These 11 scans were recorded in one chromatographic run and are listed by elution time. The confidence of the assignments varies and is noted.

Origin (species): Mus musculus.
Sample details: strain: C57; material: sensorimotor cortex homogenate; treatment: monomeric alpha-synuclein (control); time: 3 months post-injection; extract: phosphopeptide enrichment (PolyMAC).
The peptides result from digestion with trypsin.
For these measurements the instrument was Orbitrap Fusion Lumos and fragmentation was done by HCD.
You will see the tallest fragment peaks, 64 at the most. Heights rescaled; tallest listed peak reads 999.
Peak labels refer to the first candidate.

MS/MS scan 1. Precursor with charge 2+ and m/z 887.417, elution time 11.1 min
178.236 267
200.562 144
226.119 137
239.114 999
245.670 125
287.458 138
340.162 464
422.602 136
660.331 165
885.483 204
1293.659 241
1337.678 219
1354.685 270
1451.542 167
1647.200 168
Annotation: y6 (660.33), y8 +PK (885.48), b2 +TH (239.11), b3 +T (340.16), PQ internal (226.12)
Candidates: {"THTPSPTS(ph)PKSNSPQK": "uncertain", "THTPS(ph)PTSPKSNSPQK": "outside chance"}
These differ only in where the modification sits.

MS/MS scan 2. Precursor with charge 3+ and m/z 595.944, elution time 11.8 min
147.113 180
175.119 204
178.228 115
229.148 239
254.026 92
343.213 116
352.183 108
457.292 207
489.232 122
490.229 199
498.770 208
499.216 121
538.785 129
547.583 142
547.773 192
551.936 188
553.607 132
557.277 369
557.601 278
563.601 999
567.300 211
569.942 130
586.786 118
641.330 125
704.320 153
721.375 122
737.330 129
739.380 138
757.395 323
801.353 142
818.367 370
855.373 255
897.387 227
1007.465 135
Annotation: y1 +K (147.11), y4 +PGR (457.29), y4^2+ (229.15), y8 (855.37), b5 (489.23), b7 +SQ (704.32), b8 +N (818.37), y3-NH3 (343.21), y8-H3PO4 (757.40)
Candidates: {"KSTGDSQNLGSSS(ph)PGRK": "favoured", "KSTGDSQNLGSS(ph)SPGRK": "outside chance", "KSTGDSQNLGS(ph)SSPGRK": "outside chance"}
These differ only in where the modification sits.

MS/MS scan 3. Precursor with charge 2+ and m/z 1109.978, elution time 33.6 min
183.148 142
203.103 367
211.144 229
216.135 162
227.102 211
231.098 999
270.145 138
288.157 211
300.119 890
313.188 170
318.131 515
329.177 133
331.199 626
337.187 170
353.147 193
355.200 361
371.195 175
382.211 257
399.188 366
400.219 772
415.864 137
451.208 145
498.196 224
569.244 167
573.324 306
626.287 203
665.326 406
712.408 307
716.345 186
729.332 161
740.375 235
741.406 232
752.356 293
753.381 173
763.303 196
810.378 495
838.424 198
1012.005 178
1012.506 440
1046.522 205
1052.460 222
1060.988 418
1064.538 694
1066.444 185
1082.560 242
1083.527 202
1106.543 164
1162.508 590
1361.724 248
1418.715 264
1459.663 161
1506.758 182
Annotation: y3 +PSK (331.20), y4 +S(ph) (498.20), y5 +K (626.29), y7 +PS (810.38), b2 +TE (231.10), b3 +S (318.13), y2-H2O (216.14), y3-H2O (313.19), y4-H3PO4 (400.22), y7-H3PO4 (712.41), y11-H3PO4 (1162.51), b3-H2O (300.12), b4-H2O (399.19), a2 (203.10), precursor-H3PO4^2+ (1060.99), PL-CO internal (183.15), PL internal (211.14), PE internal (227.10), SVT-H2O internal (270.15), SVT internal (288.16), SGPL internal (355.20)
Candidates: {"TESVTSGPLSPEGS(ph)PSKS(ph)PSK": "favoured", "TESVTSGPLS(ph)PEGSPSKS(ph)PSK": "outside chance"}
These differ only in where the modification sits.

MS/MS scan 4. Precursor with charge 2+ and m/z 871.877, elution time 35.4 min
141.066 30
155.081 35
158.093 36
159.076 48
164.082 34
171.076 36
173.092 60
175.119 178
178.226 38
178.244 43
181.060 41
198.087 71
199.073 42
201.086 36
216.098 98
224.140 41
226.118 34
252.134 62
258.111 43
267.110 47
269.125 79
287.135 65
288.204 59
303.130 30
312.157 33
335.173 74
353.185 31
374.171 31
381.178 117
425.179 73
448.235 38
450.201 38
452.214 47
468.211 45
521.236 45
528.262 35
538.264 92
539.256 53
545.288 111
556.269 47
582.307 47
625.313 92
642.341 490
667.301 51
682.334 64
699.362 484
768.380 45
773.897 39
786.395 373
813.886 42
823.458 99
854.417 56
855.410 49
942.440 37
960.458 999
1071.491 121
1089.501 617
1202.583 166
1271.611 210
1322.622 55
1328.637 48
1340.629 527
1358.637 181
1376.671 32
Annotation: y1 +R (175.12), y2 +I (288.20), y3 +C(cam) (448.24), y4 +P (545.29), y5 +P (642.34), y6 +G (699.36), y7 +S (786.40), y9 +SS (960.46), y10 +E (1089.50), y11 +L (1202.58), b2 +AS (159.08), b3 +Q (287.14), b4 +S (374.17), y1-NH3 (158.09), y4-NH3 (528.26), y5-NH3 (625.31), y6-NH3 (682.33), y7-H2O (768.38), y8-H2O (855.41), y9-H2O (942.44), y10-H2O (1071.49), y12-H3PO4 (1271.61), y13-H3PO4 (1358.64), b2-H2O (141.07), b3-H2O (269.13), b6-H3PO4 (556.27), GP internal (155.08), SQ-H2O internal (198.09), SQ internal (216.10), GPP internal (252.13), SQS internal (303.13)
Candidates: {"ASQSS(ph)LESSSGPPC(cam)IR": "secure"}

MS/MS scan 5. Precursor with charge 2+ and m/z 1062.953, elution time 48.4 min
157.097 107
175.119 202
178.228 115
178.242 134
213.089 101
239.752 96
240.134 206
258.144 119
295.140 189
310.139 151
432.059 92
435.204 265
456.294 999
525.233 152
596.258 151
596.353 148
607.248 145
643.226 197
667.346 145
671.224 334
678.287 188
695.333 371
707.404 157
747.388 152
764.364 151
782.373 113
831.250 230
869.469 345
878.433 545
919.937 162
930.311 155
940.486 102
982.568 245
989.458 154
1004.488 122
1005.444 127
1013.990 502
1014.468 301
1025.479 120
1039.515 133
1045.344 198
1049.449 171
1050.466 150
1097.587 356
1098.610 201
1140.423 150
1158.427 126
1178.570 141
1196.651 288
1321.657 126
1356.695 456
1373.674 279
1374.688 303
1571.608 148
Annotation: y1 +R (175.12), y4 +PLA (456.29), y18^2+ (1005.44), b6 (671.22), b7 +C(cam) (831.25), b8 +V (930.31), b9 +D (1045.34), b10 +I (1158.43), y6-H3PO4 (596.35), y9-H3PO4 (869.47), y10-H3PO4 (982.57), y11-H3PO4 (1097.59), y12-H3PO4 (1196.65), y13-H3PO4 (1356.70), y14-H3PO4^2+ (747.39), b10-H2O (1140.42), b15-H3PO4 (1571.61), a6 (643.23), VG internal (157.10)
Candidates: {"DSSDEHC(cam)VDISSVGT(ph)PLAR": "probable", "DSSDEHC(cam)VDISS(ph)VGTPLAR": "outside chance"}
These differ only in where the modification sits.

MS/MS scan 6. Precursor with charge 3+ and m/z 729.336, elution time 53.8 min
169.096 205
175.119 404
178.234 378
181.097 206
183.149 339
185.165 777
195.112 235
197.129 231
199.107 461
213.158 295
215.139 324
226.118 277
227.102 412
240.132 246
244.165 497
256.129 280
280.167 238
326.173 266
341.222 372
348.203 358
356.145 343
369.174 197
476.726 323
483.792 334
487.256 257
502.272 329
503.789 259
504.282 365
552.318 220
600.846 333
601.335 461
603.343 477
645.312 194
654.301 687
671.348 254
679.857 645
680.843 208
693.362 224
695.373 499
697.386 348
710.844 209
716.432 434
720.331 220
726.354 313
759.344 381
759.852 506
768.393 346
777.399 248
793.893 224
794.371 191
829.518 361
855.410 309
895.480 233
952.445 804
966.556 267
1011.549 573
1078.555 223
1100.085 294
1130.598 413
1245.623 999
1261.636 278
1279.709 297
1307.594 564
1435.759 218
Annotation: y1 +R (175.12), y6 (726.35), y7 +E (855.41), y8 +P (952.45), y8^2+ (476.73), y11 +PEE (1307.59), y11^2+ (654.30), y12^2+ +I (710.84), b4 (502.27), y14-H3PO4^2+ (793.89), a2 (215.14)
Candidates: {"LEKMPS(ph)IPEEPEHGDLER": "probable"}

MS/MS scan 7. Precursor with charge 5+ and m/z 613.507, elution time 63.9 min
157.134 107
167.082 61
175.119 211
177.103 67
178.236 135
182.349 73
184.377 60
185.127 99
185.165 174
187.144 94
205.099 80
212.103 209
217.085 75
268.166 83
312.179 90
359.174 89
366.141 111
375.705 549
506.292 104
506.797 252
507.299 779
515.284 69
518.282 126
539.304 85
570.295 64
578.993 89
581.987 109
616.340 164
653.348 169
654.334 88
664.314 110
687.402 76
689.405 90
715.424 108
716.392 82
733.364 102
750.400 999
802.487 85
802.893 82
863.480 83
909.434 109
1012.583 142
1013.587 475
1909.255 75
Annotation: y1 +R (175.12), y2 +H (312.18), y4 +QV (539.30), y5 +N (653.35), y6 +P (750.40), y6^2+ (375.71), y7 +L (863.48), y9^2+ +AT (518.28), b2 +LA (185.13), b3 +T(ph) (366.14), y6-NH3 (733.36), b3-H3PO4 (268.17), a2 (157.13)
Candidates: {"LAT(ph)PEDKQDIDKQYVGFATLPNQVHR": "probable"}

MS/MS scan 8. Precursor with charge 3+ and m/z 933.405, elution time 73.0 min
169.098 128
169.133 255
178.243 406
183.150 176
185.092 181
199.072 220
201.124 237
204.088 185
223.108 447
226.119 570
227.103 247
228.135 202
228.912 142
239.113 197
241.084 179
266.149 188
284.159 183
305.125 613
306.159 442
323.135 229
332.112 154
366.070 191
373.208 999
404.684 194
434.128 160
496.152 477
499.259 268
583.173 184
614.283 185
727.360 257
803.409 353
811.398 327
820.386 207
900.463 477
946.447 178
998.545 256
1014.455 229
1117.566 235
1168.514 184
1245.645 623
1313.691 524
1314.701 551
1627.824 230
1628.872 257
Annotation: y3 +PEK (373.21), y10 (1117.57), y12 +PV (1313.69), y16^2+ (900.46), b2 +(pyro)-QS (199.07), b3 +S(ph) (366.07), y12 M+1 (1314.70)
Candidates: {"(pyro)-QSS(ph)MDSEGNFNPQPVDTSNITIPEK": "uncertain", "(pyro)-QSSMDS(ph)EGNFNPQPVDTSNITIPEK": "outside chance", "(pyro)-QS(ph)SMDSEGNFNPQPVDTSNITIPEK": "outside chance"}
These differ only in where the modification sits.

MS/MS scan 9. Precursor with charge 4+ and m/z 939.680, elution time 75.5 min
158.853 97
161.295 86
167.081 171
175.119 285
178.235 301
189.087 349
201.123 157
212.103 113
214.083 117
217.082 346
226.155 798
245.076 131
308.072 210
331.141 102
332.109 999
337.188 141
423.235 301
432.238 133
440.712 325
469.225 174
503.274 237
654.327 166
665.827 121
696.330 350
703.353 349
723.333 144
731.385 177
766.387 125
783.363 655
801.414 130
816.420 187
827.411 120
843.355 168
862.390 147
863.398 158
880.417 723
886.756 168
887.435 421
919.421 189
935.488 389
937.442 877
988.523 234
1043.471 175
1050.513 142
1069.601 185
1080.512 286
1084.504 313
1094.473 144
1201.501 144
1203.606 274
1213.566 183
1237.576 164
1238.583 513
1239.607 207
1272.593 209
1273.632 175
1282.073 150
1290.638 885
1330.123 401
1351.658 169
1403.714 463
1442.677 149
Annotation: y1 +R (175.12), y3 +FT (423.24), y6 +GTD (696.33), y7 +S (783.36), y8 +P (880.42), y8^2+ (440.71), y9 +G (937.44), y9^2+ (469.23), y10 +F (1084.50), b2 +SE (217.08), b3 +D (332.11), y8-NH3 (863.40), y9-H2O (919.42), y27-NH3^2+ (1442.68), b15-H3PO4^2+ (703.35), b21-H2O^2+ (1080.51), a2 (189.09), LS internal (201.12), PK internal (226.16), ED internal (245.08), PPAA internal (337.19)
Candidates: {"SEDLSS(ph)GVPKPPAASILHSHSYSDEFGPSGTDFTR": "outside chance", "SEDLS(ph)SGVPKPPAASILHSHSYSDEFGPSGTDFTR": "outside chance", "SEDLSSGVPKPPAAS(ph)ILHSHSYSDEFGPSGTDFTR": "outside chance", "SEDLSSGVPKPPAASILHS(ph)HSYSDEFGPSGTDFTR": "outside chance"}
These differ only in where the modification sits.

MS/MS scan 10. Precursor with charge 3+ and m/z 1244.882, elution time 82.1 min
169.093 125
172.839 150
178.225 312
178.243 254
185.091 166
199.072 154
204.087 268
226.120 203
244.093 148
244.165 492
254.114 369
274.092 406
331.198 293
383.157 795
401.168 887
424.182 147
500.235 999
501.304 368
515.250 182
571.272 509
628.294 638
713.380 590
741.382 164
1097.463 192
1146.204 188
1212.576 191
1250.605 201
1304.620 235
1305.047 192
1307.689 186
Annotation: y2 +PK (244.17), y3 +S (331.20), y5 +GL (501.30), y7 +PD (713.38), y24^2+ (1305.05), b2 +(ac)-AA (185.09), b4 +SE (401.17), b5 +V (500.24), b6 +A (571.27), b7 +G (628.29), b8 +L (741.38), b3-H2O (254.11), b4-H2O (383.16)
Candidates: {"(ac)-AASEVAGLGAGTPS(ph)PSESSALC(cam)ASKSDES(ph)LPDGLSPK": "outside chance", "(ac)-AASEVAGLGAGTPS(ph)PSESSALC(cam)ASKS(ph)DESLPDGLSPK": "outside chance", "(ac)-AASEVAGLGAGT(ph)PS(ph)PSESSALC(cam)ASKSDESLPDGLSPK": "outside chance", "(ac)-AASEVAGLGAGT(ph)PSPSESSALC(cam)ASKSDES(ph)LPDGLSPK": "outside chance"}
These differ only in where the modification sits.

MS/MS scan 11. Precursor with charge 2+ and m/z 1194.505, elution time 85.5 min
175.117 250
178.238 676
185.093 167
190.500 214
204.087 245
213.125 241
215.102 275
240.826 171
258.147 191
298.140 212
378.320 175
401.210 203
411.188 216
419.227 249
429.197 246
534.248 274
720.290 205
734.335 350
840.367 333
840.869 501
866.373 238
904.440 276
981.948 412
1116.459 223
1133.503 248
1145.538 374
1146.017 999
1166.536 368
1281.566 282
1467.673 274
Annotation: y4 (419.23), y5 +D (534.25), y8 +RVD (904.44), y10 +FD (1166.54), y11 +D (1281.57), y12 +W (1467.67), y12^2+ (734.34), y14^2+ +PD (840.37), b2 +(ac)-AV (213.13), b4 +DT (429.20), y2-NH3 (258.15), y4-H2O (401.21), y17-H3PO4^2+ (981.95), b4-H2O (411.19), precursor-H3PO4^2+ (1145.54), VD internal (215.10), y14^2+ M+1 (840.87)
Candidates: {"(ac)-AVDTLS(ph)PDWDFDRVDDGSQK": "secure"}